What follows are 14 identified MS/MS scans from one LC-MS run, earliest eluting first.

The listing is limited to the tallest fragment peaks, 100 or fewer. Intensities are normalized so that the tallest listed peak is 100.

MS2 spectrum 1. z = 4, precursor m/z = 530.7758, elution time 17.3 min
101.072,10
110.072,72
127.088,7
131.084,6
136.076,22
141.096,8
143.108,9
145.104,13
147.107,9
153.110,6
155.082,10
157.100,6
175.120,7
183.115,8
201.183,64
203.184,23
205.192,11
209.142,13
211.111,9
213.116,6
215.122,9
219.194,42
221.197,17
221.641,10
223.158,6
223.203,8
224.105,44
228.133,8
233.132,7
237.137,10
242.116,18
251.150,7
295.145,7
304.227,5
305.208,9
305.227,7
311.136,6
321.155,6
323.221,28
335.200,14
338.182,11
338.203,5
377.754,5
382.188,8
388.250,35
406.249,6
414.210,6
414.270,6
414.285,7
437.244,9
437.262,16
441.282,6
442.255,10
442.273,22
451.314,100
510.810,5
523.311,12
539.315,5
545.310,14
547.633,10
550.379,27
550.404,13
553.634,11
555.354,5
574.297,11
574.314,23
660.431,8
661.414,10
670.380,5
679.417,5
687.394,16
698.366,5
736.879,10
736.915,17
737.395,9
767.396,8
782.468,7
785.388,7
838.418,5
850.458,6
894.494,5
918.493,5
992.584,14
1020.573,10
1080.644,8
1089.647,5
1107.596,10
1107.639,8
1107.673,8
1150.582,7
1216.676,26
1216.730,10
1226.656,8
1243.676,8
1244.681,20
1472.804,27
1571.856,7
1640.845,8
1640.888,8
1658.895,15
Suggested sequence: [iTRAQ8plex]-HLNLAENSSYIHVYR
Estimated confidence: confident
Labelled peaks: 110.072 (immonium H) | 136.076 (immonium Y) | 175.120 (y1) | 221.641 (b1^2) | 321.155 (y2-NH3) | 335.200 (b3^2) | 338.182 (y2) | 414.270 (a1) | 437.244 (y3) | 442.273 (b1) | 555.354 (b2) | 574.314 (y4) | 670.380 (y5-NH3) | 687.394 (y5) | 782.468 (b4) | 850.458 (y6)

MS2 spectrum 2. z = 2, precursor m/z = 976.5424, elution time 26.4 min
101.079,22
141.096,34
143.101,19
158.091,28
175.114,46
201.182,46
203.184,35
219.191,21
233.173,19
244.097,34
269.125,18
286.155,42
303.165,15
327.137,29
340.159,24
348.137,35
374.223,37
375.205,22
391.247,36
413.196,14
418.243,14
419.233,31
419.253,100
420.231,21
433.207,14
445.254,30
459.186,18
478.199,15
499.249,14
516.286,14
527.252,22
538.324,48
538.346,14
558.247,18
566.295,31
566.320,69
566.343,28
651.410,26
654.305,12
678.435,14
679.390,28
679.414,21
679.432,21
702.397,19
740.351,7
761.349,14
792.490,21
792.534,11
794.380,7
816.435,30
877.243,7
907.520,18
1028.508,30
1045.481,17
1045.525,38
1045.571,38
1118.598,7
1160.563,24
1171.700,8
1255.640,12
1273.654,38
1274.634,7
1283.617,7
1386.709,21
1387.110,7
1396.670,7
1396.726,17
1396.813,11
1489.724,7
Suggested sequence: [iTRAQ8plex]-NFILDQTNVSAAAQR
Estimated confidence: confident
Labelled peaks: 158.091 (y1-NH3) | 286.155 (y2-NH3) | 419.253 (b1) | 445.254 (y4) | 459.186 (internal DQTN) | 516.286 (y5) | 538.324 (a2) | 566.320 (b2) | 651.410 (a3) | 679.414 (b3) | 702.397 (y7) | 792.490 (b4) | 816.435 (y8) | 907.520 (b5) | 1028.508 (y10-NH3) | 1045.525 (y10) | 1118.598 (b7-H2O) | 1160.563 (y11) | 1255.640 (y12-H2O) | 1273.654 (y12) | 1386.709 (y13)

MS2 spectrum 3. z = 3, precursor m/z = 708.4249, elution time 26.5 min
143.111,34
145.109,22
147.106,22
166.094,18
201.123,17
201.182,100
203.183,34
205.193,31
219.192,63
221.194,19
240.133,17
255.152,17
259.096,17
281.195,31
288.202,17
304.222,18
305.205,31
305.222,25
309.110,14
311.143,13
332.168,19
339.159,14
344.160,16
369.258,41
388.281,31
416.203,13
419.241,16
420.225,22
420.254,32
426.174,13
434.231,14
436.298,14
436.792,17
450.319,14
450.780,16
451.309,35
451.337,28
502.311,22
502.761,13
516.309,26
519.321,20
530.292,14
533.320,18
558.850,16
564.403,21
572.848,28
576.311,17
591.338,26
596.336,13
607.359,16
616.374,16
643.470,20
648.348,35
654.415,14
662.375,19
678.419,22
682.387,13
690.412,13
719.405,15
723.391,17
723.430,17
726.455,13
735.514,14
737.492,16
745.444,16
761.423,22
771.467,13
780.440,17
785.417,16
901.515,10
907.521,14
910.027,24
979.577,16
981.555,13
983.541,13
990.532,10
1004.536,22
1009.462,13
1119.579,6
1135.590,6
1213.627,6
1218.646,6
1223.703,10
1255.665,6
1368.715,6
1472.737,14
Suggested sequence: [iTRAQ8plex]-K[iTRAQ8plex]YMLSVDNLK[iTRAQ8plex]
Estimated confidence: fairly confident
Labelled peaks: 369.258 (b1^2) | 516.309 (b3^2) | 564.403 (y2) | 572.848 (b4^2) | 607.359 (b5-H2O^2) | 616.374 (b5^2) | 723.430 (b7^2) | 780.440 (b8^2) | 979.577 (y6) | 1223.703 (y8)

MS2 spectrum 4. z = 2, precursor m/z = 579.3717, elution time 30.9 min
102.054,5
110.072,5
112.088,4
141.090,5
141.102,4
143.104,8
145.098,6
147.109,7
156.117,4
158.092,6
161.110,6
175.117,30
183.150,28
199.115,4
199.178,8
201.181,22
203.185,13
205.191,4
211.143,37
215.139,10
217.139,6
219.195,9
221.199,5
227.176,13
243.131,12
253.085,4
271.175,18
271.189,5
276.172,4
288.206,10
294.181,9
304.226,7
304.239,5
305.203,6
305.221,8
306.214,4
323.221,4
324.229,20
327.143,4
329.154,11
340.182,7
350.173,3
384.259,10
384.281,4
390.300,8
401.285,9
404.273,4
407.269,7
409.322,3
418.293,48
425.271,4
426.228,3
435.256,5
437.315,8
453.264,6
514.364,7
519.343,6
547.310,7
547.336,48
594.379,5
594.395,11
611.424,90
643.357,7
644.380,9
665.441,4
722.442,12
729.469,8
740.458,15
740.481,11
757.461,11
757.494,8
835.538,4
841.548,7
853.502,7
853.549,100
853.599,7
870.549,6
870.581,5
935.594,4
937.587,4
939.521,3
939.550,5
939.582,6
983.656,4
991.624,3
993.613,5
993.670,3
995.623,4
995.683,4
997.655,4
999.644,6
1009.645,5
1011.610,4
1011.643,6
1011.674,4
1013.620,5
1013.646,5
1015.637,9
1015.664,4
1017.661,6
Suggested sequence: [iTRAQ8plex]-LEPIILR
Estimated confidence: fairly confident
Close rivals: [iTRAQ8plex]-LEPLILR (doubtful); [iTRAQ8plex]-LEPLLLR (doubtful)
I/L variants: identical fragment masses.
Labelled peaks (best match): 102.054 (immonium E) | 158.092 (y1-NH3) | 175.117 (y1) | 271.175 (y2-NH3) | 288.206 (y2) | 306.214 (y5^2) | 340.182 (internal EPI) | 384.259 (y3-NH3) | 390.300 (a1) | 401.285 (y3) | 418.293 (b1) | 453.264 (internal EPII) | 514.364 (y4) | 519.343 (a2) | 547.336 (b2) | 594.395 (y5-NH3) | 611.424 (y5) | 644.380 (b3) | 722.442 (y6-H2O) | 740.458 (y6) | 757.461 (b4) | 870.549 (b5) | 983.656 (b6)

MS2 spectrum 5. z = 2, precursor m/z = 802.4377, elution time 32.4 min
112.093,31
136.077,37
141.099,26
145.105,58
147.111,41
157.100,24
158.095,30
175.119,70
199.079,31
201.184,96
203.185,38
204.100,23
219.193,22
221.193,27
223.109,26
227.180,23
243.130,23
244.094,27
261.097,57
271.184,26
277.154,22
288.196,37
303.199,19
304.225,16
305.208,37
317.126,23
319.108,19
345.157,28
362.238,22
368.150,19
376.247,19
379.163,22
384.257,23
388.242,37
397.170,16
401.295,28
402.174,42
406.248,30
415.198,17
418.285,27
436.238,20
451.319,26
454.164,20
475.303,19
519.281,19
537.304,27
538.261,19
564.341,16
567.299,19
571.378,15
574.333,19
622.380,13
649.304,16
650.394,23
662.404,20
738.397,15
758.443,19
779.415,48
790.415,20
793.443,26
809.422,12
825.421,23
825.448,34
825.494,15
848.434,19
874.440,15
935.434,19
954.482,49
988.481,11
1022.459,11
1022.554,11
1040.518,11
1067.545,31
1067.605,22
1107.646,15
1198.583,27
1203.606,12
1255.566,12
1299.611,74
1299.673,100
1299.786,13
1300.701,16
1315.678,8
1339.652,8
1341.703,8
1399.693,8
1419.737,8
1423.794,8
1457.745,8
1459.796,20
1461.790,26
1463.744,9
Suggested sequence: [iTRAQ8plex]-TMLESSSYLIR
Estimated confidence: confident
Labelled peaks: 136.077 (immonium Y) | 158.095 (y1-NH3) | 175.119 (y1) | 384.257 (y3-NH3) | 519.281 (b2-H2O) | 537.304 (b2) | 564.341 (y4) | 622.380 (a3) | 650.394 (b3) | 779.415 (b4) | 793.443 (parent-H2O^2) | 825.448 (y7) | 848.434 (b5-H2O) | 954.482 (y8) | 1040.518 (b7) | 1203.606 (b8)

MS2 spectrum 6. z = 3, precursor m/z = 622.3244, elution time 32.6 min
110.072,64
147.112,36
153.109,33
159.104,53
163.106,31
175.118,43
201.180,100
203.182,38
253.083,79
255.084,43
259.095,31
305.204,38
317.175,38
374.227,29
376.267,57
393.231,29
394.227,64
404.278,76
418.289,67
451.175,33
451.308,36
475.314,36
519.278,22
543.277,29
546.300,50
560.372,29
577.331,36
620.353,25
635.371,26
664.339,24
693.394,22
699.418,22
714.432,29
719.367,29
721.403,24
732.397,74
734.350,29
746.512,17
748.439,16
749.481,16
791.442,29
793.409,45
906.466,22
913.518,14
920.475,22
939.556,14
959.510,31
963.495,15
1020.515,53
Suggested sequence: [iTRAQ8plex]-SANSELGGIWSVGQR
Estimated confidence: confident
Labelled peaks: 175.118 (y1) | 546.300 (y5) | 577.331 (b3) | 793.409 (b5) | 906.466 (b6) | 959.510 (y9) | 963.495 (b7) | 1020.515 (b8)

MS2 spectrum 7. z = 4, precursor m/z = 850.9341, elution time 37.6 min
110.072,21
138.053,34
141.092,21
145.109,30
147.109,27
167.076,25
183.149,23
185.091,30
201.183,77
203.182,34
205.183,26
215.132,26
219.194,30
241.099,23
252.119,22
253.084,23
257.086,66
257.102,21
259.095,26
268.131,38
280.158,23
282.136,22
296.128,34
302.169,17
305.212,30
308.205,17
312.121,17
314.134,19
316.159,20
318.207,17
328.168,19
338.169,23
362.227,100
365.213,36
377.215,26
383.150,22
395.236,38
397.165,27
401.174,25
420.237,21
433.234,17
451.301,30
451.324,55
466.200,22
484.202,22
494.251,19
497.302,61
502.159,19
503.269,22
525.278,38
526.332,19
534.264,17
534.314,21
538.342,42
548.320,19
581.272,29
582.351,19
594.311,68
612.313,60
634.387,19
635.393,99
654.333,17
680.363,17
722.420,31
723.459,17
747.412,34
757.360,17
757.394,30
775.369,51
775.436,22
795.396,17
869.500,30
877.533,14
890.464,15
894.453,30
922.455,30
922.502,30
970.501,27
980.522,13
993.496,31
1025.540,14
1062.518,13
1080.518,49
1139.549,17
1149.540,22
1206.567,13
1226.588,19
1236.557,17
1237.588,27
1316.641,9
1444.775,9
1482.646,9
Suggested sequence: [iTRAQ8plex]-GYSYFTGSSPPLSPSTPSESPTFSPSK[iTRAQ8plex]
Estimated confidence: fairly confident
Labelled peaks: 305.212 (whole tag) | 314.134 (internal PSE) | 318.207 (y3^2) | 362.227 (b1) | 451.324 (y1) | 497.302 (a2) | 534.314 (y7^2) | 538.342 (y2) | 594.311 (b3-H2O) | 635.393 (y3) | 722.420 (y4) | 757.394 (b4-H2O) | 869.500 (y5) | 922.455 (b5) | 1025.540 (y17^2) | 1062.518 (b7-H2O) | 1080.518 (b7) | 1149.540 (b8-H2O) | 1236.557 (b9-H2O)

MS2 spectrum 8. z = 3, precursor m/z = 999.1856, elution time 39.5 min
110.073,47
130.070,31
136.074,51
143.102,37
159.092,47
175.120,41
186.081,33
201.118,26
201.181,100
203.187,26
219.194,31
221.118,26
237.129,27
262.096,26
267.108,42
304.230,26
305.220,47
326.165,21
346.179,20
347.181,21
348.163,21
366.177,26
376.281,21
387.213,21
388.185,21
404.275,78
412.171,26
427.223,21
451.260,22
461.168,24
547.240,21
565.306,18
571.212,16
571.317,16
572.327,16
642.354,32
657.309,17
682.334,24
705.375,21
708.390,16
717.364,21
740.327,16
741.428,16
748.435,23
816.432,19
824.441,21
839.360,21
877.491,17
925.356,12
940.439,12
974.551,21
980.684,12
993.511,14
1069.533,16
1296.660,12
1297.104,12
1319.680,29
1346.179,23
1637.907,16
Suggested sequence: [iTRAQ8plex]-VWDLNMENRPVETYQVHEYLR
Estimated confidence: fairly confident
Labelled peaks: 110.073 (immonium H) | 136.074 (immonium Y) | 159.092 (immonium W) | 175.120 (y1) | 326.165 (internal PVE) | 376.281 (a1) | 404.275 (b1) | 451.260 (y3) | 705.375 (b3) | 717.364 (y5) | 816.432 (y6) | 993.511 (parent-NH3^3)

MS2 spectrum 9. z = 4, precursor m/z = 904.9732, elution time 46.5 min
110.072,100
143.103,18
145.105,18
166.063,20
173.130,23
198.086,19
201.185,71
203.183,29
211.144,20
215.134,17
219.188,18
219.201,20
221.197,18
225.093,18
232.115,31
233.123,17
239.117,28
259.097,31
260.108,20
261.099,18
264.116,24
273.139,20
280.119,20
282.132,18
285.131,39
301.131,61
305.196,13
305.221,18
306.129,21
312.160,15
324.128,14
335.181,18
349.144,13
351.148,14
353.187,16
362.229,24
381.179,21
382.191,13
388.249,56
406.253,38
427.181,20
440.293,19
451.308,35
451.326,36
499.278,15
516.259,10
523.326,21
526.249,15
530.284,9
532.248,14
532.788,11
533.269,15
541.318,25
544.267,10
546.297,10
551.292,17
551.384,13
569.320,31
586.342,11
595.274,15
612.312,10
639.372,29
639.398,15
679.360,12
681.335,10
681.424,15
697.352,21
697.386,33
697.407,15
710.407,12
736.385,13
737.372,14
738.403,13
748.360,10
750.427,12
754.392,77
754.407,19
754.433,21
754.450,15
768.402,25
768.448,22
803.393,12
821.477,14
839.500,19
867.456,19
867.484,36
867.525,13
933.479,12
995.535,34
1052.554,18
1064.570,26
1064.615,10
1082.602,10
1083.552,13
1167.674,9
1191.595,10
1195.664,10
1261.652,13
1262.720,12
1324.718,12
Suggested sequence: [iTRAQ8plex]-TYQGLQSLEEVC[Carbamidomethyl]VYHSGVPIFHEGMK[iTRAQ8plex]
Estimated confidence: fairly confident
Labelled peaks: 110.072 (immonium H) | 406.253 (b1) | 451.326 (y1) | 569.320 (b2) | 639.372 (y3) | 679.360 (b3-H2O) | 681.335 (internal PIFHEG) | 697.386 (b3) | 736.385 (b4-H2O) | 737.372 (b4-NH3) | 750.427 (y4-H2O) | 754.407 (b4) | 867.484 (b5) | 995.535 (b6) | 1052.554 (y6) | 1064.570 (b7-H2O) | 1167.674 (a8) | 1195.664 (b8) | 1324.718 (b9)

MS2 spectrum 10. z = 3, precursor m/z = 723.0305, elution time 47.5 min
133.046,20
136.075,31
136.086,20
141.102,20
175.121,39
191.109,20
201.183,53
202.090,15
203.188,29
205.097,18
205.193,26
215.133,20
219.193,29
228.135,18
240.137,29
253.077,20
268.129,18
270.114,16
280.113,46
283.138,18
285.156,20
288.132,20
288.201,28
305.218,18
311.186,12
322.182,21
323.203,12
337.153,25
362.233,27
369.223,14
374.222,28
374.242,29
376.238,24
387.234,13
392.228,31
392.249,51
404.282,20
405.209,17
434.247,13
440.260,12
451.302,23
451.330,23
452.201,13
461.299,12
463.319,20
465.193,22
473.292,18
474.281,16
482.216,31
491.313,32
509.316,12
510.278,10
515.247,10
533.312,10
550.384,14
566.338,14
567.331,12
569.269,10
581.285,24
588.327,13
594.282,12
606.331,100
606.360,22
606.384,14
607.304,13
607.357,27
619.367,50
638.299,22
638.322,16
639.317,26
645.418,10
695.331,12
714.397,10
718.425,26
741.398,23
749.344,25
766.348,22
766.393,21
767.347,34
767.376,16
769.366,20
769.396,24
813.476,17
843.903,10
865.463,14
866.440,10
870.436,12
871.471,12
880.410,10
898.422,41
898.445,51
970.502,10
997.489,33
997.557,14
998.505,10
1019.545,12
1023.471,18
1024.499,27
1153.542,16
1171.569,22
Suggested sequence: [iTRAQ8plex]-SVDYEVFGTVQGVC[Carbamidomethyl]FR
Estimated confidence: confident
Labelled peaks: 136.075 (immonium Y) | 175.121 (y1) | 285.156 (internal VQG) | 322.182 (y2) | 392.249 (b1) | 405.209 (internal VFGT) | 463.319 (a2) | 465.193 (y3-NH3) | 482.216 (y3) | 491.313 (b2) | 581.285 (y4) | 588.327 (b3-H2O) | 606.331 (b3) | 638.299 (y5) | 749.344 (y6-NH3) | 769.396 (b4) | 898.445 (b5) | 1153.542 (y10-NH3)

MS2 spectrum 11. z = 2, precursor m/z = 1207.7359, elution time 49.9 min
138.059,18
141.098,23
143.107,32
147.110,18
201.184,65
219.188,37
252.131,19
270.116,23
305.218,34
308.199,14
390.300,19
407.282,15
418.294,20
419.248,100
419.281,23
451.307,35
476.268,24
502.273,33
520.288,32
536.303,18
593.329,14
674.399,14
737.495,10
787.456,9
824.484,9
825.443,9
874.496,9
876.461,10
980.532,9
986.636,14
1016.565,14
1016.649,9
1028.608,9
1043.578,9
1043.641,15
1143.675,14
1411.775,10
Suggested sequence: [iTRAQ8plex]-NTPGLSGLVDLGPPLVEK[iTRAQ8plex]
Estimated confidence: fairly confident
Labelled peaks: 308.199 (internal PPL) | 419.248 (b1) | 787.456 (b5) | 874.496 (b6) | 986.636 (y6) | 1043.641 (y7) | 1143.675 (b9) | 1411.775 (b12-NH3)

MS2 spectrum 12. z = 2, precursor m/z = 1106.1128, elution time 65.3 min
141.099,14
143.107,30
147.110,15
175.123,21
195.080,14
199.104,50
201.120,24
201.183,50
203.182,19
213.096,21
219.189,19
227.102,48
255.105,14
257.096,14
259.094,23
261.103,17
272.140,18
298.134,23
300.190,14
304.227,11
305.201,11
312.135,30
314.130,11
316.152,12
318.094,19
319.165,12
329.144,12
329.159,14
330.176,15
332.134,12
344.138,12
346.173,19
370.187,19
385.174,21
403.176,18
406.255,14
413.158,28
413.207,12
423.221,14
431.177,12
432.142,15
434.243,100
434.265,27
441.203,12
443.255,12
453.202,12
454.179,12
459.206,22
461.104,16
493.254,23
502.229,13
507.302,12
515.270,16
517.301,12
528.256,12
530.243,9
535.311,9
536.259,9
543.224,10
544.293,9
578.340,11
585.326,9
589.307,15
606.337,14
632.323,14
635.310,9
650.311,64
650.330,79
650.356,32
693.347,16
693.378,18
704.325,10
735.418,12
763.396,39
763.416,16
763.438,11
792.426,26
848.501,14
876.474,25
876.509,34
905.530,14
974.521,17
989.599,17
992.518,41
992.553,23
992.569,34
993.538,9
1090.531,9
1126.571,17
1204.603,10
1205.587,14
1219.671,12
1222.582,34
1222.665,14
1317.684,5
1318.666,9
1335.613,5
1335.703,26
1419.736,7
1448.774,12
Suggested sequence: [iTRAQ8plex]-ETDLLLDDSLVSLFGNR
Estimated confidence: confident
Labelled peaks: 272.140 (y2-NH3) | 300.190 (internal SLV) | 316.152 (internal DSL) | 318.094 (internal DDS) | 329.159 (y3-NH3) | 406.255 (a1) | 431.177 (internal LDDS) | 493.254 (y4) | 507.302 (a2) | 517.301 (b2-H2O) | 535.311 (b2) | 589.307 (y5-NH3) | 606.337 (y5) | 632.323 (b3-H2O) | 650.330 (b3) | 693.378 (y6) | 735.418 (a4) | 763.416 (b4) | 792.426 (y7) | 848.501 (a5) | 876.509 (b5) | 905.530 (y8) | 989.599 (b6) | 992.553 (y9) | 1204.603 (y11-H2O) | 1205.587 (y11-NH3) | 1222.582 (y11) | 1317.684 (y12-H2O) | 1318.666 (y12-NH3) | 1335.703 (y12) | 1419.736 (b10) | 1448.774 (y13)

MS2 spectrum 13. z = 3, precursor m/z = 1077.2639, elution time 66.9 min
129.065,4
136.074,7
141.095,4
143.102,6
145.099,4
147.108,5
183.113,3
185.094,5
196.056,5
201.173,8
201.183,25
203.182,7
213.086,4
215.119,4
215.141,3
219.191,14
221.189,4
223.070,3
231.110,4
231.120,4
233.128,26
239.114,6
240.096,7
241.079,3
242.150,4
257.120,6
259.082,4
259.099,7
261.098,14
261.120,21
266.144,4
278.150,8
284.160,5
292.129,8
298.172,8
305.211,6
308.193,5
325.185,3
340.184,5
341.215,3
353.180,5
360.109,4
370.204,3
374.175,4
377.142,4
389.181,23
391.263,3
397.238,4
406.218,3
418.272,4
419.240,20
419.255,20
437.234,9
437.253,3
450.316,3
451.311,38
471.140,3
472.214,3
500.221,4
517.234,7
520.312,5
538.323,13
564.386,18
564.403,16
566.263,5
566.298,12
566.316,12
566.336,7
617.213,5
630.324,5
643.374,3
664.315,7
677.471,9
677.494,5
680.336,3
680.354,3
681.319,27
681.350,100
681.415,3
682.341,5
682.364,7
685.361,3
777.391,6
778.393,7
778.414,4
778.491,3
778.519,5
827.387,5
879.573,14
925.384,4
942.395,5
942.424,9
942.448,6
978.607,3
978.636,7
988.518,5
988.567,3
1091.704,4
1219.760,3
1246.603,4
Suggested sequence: [iTRAQ8plex]-NFDPPIEEFNDPYQQLVTTLIK[iTRAQ8plex]
Estimated confidence: confident
Labelled peaks: 136.074 (immonium Y) | 305.211 (whole tag) | 308.193 (internal PPI) | 340.184 (internal PIE) | 341.215 (internal QLV) | 370.204 (internal QQL) | 377.142 (internal FND) | 391.263 (a1) | 419.255 (b1) | 437.234 (internal PPIE) | 451.311 (y1) | 517.234 (internal PYQQ) | 538.323 (a2) | 564.403 (y2) | 566.316 (b2) | 664.315 (b3-NH3) | 677.494 (y3) | 681.350 (b3) | 778.393 (b4) | 778.519 (y4) | 879.573 (y5) | 978.636 (y6) | 988.518 (b6) | 1091.704 (y7) | 1219.760 (y8) | 1246.603 (b8)

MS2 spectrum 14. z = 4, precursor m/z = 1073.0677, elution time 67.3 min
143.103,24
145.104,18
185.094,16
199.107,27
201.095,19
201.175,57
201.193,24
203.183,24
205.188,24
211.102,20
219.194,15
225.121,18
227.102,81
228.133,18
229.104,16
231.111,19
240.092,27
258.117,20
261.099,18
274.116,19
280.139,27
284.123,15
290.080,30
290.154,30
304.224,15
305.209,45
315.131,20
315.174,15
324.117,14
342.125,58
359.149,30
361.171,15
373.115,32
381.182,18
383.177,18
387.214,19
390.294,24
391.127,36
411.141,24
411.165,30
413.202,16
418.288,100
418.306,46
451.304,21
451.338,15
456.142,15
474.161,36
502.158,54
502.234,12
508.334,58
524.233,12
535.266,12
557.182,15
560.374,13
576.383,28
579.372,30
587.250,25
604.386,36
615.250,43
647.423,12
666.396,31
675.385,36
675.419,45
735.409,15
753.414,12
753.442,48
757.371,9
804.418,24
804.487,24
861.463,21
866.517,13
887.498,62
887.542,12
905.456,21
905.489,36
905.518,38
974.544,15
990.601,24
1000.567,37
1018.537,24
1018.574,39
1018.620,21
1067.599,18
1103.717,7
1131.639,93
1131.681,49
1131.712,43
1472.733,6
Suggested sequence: [iTRAQ8plex]-LWAETLLPEDC[Carbamidomethyl]LLGEQIC[Carbamidomethyl]ETTTSSVASNLSSAGK[iTRAQ8plex]
Estimated confidence: fairly confident
Labelled peaks: 315.131 (internal GEQ) | 373.115 (internal C[Carbamidomethyl]ET-H2O) | 390.294 (a1) | 391.127 (internal C[Carbamidomethyl]ET) | 502.158 (internal PEDC[Carbamidomethyl]) | 502.234 (internal DC[Carbamidomethyl]LL) | 508.334 (y2) | 576.383 (a2) | 579.372 (y3) | 604.386 (b2) | 647.423 (a3) | 666.396 (y4) | 675.419 (b3) | 753.442 (y5) | 866.517 (y6) | 887.498 (b5-H2O) | 905.518 (b5) | 1000.567 (b6-H2O) | 1018.574 (b6) | 1067.599 (y8) | 1131.681 (b7)

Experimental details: Sample from Rattus norvegicus. Conditions of this sample: strain: Sprague-Dawley; material: whole brain tissue; time: 24 h after surgery; mixed groups: cecal ligation and puncture sepsis and sham surgery. Cleavage enzyme: trypsin. Instrument used: TripleTOF 5600.